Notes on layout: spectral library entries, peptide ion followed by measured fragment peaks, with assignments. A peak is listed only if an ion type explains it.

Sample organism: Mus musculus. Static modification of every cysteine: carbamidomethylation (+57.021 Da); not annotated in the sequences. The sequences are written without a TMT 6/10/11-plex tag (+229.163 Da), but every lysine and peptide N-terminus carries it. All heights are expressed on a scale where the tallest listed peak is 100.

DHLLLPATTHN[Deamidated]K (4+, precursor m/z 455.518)
110.072 : 27 "imm. H";
141.103 : 9 "internal PA-28";
169.098 : 14 "internal PA";
230.171 : 25 "tag ion";
239.115 : 4 "internal TH";
241.632 : 13 "b2^2";
252.135 : 6 "internal PAT-18";
253.094 : 4 "internal HN[Deamidated]";
270.146 : 6 "internal PAT";
298.175 : 10 "b3^2";
314.685 : 24 "y3^2";
345.198 : 33 "b1";
354.717 : 4 "b4^2";
365.209 : 6 "y4^2";
376.277 : 34 "y1";
415.733 : 7 "y5^2";
451.252 : 7 "y6^2";
464.247 : 3 "b2-18";
482.257 : 100 "b2";
490.773 : 3 "y7-18^2";
491.304 : 41 "y2";
499.779 : 12 "y7^2";
567.347 : 8 "a3";
595.342 : 30 "b3";
628.364 : 23 "y3";
708.427 : 9 "b4";
729.412 : 11 "y4";
830.459 : 5 "y5";
901.497 : 4 "y6"
Match confidence: confident, 99%